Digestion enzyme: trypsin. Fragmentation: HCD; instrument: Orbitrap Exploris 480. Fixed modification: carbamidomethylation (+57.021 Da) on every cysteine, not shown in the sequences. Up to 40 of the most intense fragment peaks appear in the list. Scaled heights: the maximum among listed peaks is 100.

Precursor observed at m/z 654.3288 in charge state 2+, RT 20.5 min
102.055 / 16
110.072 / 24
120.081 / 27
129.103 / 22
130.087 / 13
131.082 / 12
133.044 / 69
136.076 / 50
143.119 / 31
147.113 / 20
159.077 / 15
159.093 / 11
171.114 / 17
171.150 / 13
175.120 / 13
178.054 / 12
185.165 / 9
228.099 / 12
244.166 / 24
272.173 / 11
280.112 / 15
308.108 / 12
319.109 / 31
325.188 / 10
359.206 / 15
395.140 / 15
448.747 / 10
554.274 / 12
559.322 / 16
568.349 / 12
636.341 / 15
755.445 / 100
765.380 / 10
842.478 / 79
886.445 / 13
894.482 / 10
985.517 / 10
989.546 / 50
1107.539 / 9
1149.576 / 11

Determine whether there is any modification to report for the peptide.
None to report.

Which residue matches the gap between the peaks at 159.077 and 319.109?
It works out to 160.032, which fits cysteine (C) with carbamidomethylation (residue mass 160.031).

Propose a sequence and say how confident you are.
SACFSPVSLSPR (99%)

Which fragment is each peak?
120.081 -> immonium F; 131.082 -> a2; 133.044 -> immonium C(cam); 159.077 -> b2; 175.120 -> y1; 272.173 -> y2; 280.112 -> internal CF-CO; 308.108 -> internal CF; 319.109 -> b3; 359.206 -> y3; 395.140 -> internal CFS; 559.322 -> y5; 755.445 -> y7; 842.478 -> y8; 989.546 -> y9; 1149.576 -> y10

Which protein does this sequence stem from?
PDZ and LIM domain protein 2 (Pdlim2, Q8R1G6), residues 120 to 131.

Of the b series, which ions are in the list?
b2 and b3.

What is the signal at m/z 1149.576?
m/z 1149.576 represents y10, namely the last 10 residues (CFSPVSLSPR), charge 1+.